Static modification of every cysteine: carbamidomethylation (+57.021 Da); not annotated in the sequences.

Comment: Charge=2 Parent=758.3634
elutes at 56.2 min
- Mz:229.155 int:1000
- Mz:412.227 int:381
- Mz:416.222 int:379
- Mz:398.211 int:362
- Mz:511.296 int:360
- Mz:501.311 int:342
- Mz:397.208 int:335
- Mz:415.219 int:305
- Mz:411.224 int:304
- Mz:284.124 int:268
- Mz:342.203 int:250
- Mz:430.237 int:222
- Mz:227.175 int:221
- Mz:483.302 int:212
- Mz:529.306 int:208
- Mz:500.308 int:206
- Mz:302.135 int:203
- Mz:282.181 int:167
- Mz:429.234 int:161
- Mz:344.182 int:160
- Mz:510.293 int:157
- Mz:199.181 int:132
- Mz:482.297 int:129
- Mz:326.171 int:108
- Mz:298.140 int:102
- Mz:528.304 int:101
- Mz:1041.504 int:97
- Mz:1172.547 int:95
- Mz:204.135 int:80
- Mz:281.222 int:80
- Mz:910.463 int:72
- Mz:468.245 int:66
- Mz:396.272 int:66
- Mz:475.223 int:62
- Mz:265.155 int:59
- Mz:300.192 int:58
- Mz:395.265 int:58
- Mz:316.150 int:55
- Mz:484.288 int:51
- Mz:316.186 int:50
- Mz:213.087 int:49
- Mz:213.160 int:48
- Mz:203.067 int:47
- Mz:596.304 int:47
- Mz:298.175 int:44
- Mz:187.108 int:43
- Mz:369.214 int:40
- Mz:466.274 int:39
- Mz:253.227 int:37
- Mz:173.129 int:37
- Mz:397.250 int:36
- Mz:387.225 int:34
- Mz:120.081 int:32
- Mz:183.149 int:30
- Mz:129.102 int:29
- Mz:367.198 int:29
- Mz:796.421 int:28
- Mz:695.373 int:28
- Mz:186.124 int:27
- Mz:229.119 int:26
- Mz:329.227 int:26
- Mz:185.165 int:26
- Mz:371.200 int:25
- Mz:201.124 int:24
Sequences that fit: {"[Acetyl]-TSIMMNTVQTYGK": "90%"}
Modified residues: acetylation on the N-terminus; Calculated mass: 1514.7109 Da; Precursor error: +0.9 ppm; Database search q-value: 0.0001; Species: Synechocystis sp.; Order not fixed by the main ion series: T1-I3, G12-K13
Peak identities:
- Mz:229.155 int:1000 id:unassigned
- Mz:412.227 int:381 id:unassigned
- Mz:416.222 int:379 id:unassigned
- Mz:398.211 int:362 id:unassigned
- Mz:511.296 int:360 id:unassigned
- Mz:501.311 int:342 id:unassigned
- Mz:397.208 int:335 id:unassigned
- Mz:415.219 int:305 id:unassigned
- Mz:411.224 int:304 id:unassigned
- Mz:284.124 int:268 id:unassigned
- Mz:342.203 int:250 id:unassigned
- Mz:430.237 int:222 id:unassigned
- Mz:227.175 int:221 id:unassigned
- Mz:483.302 int:212 id:unassigned
- Mz:529.306 int:208 id:unassigned
- Mz:500.308 int:206 id:unassigned
- Mz:302.135 int:203 id:unassigned
- Mz:282.181 int:167 id:unassigned
- Mz:429.234 int:161 id:unassigned
- Mz:344.182 int:160 id:b3
- Mz:510.293 int:157 id:unassigned
- Mz:199.181 int:132 id:unassigned
- Mz:482.297 int:129 id:unassigned
- Mz:326.171 int:108 id:b3-H2O
- Mz:298.140 int:102 id:unassigned
- Mz:528.304 int:101 id:unassigned
- Mz:1041.504 int:97 id:y9
- Mz:1172.547 int:95 id:y10
- Mz:204.135 int:80 id:y2
- Mz:281.222 int:80 id:unassigned
- Mz:910.463 int:72 id:y8
- Mz:468.245 int:66 id:y4
- Mz:396.272 int:66 id:unassigned
- Mz:475.223 int:62 id:b4
- Mz:265.155 int:59 id:unassigned
- Mz:300.192 int:58 id:unassigned
- Mz:395.265 int:58 id:unassigned
- Mz:316.150 int:55 id:unassigned
- Mz:484.288 int:51 id:unassigned
- Mz:316.186 int:50 id:a3
- Mz:213.087 int:49 id:b2-H2O
- Mz:213.160 int:48 id:unassigned
- Mz:203.067 int:47 id:unassigned
- Mz:596.304 int:47 id:y5
- Mz:298.175 int:44 id:unassigned
- Mz:187.108 int:43 id:y2-NH3
- Mz:369.214 int:40 id:unassigned
- Mz:466.274 int:39 id:unassigned
- Mz:253.227 int:37 id:unassigned
- Mz:173.129 int:37 id:unassigned
- Mz:397.250 int:36 id:unassigned
- Mz:387.225 int:34 id:unassigned
- Mz:120.081 int:32 id:unassigned
- Mz:183.149 int:30 id:unassigned
- Mz:129.102 int:29 id:y1-H2O
- Mz:367.198 int:29 id:y3
- Mz:796.421 int:28 id:y7
- Mz:695.373 int:28 id:y6
- Mz:186.124 int:27 id:y2-H2O
- Mz:229.119 int:26 id:unassigned
- Mz:329.227 int:26 id:unassigned
- Mz:185.165 int:26 id:unassigned
- Mz:371.200 int:25 id:unassigned
- Mz:201.124 int:24 id:unassigned

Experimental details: The sample was sourced from Synechocystis sp. PCC 6803 substr. GT-I. Sample conditions: strain: PCC 6803 substrain GT-I; material: cells; medium: BG-11; setting: turbidostat photobioreactor, artificial day-night light regime, 7% CO2. The protease here was trypsin. Measured on Q Exactive HF (HCD).